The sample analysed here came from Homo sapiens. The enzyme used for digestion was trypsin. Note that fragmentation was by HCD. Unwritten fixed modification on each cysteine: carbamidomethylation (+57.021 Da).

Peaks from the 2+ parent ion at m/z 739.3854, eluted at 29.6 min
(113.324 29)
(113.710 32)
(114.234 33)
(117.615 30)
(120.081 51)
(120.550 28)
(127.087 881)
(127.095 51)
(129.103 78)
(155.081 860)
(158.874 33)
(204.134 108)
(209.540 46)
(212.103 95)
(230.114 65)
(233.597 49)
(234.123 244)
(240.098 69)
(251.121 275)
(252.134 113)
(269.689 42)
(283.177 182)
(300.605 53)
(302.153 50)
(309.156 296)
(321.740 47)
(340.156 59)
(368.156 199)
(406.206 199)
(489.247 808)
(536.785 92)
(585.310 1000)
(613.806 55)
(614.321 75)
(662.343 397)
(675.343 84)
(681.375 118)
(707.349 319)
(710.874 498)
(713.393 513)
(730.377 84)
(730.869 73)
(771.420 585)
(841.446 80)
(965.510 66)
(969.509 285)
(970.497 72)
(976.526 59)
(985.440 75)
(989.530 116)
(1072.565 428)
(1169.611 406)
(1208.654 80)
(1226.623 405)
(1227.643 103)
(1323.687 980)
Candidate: GPPGPPGFPGKPGMGK (0.99)
Formula: C68H104N18O17S | Monoisotopic mass: 1476.7548 Da | Precursor mass error: +1.0 ppm | Bond coverage: 8 of 15 | Taxon: Homo sapiens
Explained peaks:
(113.324 29) "none"
(113.710 32) "none"
(114.234 33) "none"
(117.615 30) "none"
(120.081 51) "immonium F"
(120.550 28) "none"
(127.087 881) "a2"
(127.095 51) "none"
(129.103 78) "y1-H2O"
(155.081 860) "b2"
(158.874 33) "none"
(204.134 108) "y2"
(209.540 46) "none"
(212.103 95) "none"
(230.114 65) "none"
(233.597 49) "none"
(234.123 244) "b3-H2O"
(240.098 69) "none"
(251.121 275) "none"
(252.134 113) "b3"
(269.689 42) "none"
(283.177 182) "PGK internal"
(300.605 53) "none"
(302.153 50) "none"
(309.156 296) "b4"
(321.740 47) "none"
(340.156 59) "none"
(368.156 199) "none"
(406.206 199) "b5"
(489.247 808) "y5"
(536.785 92) "y11^2"
(585.310 1000) "y12^2"
(613.806 55) "none"
(614.321 75) "none"
(662.343 397) "y14^2"
(675.343 84) "none"
(681.375 118) "none"
(707.349 319) "b8"
(710.874 498) "y15^2"
(713.393 513) "none"
(730.377 84) "p-H2O^2"
(730.869 73) "p-NH3^2"
(771.420 585) "y8"
(841.446 80) "none"
(965.510 66) "none"
(969.509 285) "none"
(970.497 72) "none"
(976.526 59) "none"
(985.440 75) "none"
(989.530 116) "b11"
(1072.565 428) "y11"
(1169.611 406) "y12"
(1208.654 80) "none"
(1226.623 405) "y13"
(1227.643 103) "none"
(1323.687 980) "y14"